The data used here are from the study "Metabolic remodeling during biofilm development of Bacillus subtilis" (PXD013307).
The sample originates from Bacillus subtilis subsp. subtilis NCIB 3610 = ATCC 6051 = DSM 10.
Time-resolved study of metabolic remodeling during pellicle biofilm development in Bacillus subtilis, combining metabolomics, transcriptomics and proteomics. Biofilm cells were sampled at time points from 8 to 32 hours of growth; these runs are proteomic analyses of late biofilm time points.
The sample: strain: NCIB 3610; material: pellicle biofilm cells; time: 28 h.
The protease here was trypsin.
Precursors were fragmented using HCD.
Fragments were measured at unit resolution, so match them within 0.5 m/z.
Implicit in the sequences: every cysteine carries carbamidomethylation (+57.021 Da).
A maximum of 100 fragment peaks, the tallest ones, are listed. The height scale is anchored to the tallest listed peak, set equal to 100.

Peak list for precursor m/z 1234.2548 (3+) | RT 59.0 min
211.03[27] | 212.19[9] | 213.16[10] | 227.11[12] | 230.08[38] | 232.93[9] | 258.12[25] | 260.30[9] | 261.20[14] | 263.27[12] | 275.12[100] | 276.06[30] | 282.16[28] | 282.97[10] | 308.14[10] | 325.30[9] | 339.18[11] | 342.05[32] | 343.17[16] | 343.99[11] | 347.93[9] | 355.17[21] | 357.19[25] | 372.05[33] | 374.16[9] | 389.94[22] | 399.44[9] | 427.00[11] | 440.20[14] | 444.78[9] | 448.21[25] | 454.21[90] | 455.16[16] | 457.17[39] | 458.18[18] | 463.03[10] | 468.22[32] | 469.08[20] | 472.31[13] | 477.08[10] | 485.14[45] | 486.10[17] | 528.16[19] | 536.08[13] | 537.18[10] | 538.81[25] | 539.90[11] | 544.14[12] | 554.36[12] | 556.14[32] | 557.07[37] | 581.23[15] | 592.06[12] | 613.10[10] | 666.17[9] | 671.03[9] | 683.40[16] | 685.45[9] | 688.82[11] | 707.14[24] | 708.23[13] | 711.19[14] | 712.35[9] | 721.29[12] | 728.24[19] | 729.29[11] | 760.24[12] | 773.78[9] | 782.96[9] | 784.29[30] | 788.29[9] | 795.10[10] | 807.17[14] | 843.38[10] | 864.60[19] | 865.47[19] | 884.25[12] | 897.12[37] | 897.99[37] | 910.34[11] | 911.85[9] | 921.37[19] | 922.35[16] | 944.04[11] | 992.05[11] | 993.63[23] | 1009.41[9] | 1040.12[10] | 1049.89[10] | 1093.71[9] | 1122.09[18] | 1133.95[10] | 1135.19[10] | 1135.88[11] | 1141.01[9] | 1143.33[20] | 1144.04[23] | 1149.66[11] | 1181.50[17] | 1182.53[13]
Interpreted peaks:
  276.06 y2+ +EK
  683.40 y5+ +FM[Oxidation]L
  342.05 y5++
  784.29 y6+ +T
  897.12 y16++
  1133.95 y20++
  275.12 b2+ +CN
  372.05 b3+ +P
  485.14 b4+ +L
  556.14 b5+ +A
  613.10 b6+ +G
  728.24 b7+ +D
  258.12 y2-H2O+
  711.19 b7-NH3+
  457.17 a4+
  486.10 b4+ 13C
  729.29 b7+ 13C
Match: CNPLAGDPEDSYDVDFIPIGTGKNEIVTFM[Oxidation]LEK (highly likely, 90%)
Chemical formula: C163H250N38O56S2; Organism: Bacillus subtilis; Precursor neutral mass: 3699.743 Da